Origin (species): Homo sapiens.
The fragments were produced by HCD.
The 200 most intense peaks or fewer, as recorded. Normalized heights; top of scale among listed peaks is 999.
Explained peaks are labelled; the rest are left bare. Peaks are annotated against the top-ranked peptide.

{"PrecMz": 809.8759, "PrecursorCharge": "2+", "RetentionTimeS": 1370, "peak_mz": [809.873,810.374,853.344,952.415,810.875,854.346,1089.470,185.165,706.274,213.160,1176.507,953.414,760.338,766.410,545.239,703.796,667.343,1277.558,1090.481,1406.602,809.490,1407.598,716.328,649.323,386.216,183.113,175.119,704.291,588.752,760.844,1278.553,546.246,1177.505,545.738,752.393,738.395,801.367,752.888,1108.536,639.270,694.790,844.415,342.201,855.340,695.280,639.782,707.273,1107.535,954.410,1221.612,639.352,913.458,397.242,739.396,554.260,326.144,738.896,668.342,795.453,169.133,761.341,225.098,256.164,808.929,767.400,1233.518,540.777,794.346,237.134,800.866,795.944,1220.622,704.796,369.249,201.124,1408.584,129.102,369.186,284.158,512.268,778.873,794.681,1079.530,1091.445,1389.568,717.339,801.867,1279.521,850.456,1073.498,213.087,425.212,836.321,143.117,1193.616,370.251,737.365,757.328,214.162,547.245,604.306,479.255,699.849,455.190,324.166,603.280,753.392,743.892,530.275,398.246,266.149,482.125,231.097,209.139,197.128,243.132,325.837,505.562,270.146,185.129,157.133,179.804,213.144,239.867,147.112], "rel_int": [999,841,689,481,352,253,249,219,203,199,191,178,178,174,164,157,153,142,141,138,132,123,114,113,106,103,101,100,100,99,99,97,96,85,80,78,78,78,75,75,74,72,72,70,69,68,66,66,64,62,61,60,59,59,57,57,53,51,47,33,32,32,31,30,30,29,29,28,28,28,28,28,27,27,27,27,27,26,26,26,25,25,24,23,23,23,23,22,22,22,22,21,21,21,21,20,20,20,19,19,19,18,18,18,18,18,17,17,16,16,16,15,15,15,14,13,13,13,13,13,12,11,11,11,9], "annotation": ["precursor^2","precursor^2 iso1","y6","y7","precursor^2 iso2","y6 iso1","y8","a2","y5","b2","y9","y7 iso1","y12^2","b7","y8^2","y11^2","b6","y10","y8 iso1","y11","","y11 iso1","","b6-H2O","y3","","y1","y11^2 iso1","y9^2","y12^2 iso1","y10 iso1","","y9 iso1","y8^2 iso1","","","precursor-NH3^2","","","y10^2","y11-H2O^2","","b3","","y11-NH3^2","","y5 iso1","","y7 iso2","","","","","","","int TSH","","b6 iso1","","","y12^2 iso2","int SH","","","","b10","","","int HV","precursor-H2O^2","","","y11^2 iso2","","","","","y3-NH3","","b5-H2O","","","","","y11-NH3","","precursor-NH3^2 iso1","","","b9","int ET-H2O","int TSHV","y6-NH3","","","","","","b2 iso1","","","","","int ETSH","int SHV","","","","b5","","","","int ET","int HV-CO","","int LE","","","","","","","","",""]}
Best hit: VLETSHVFC(+57.02)C(+57.02)PNR
Confidence: 99%
Not ruled out: -
Elemental formula: C68H107N21O21S2 | Calculated mass: 1617.7392 Da | Error: -1.2 ppm | Intensity explained: 77% | Cleavages seen: 11 of 12 | Source protein: Elongator complex protein 2 (ELP2, Q6IA86) | Organism: Homo sapiens | Observed mass: 1617.737 Da | Order not shown by the fragments: P11-N12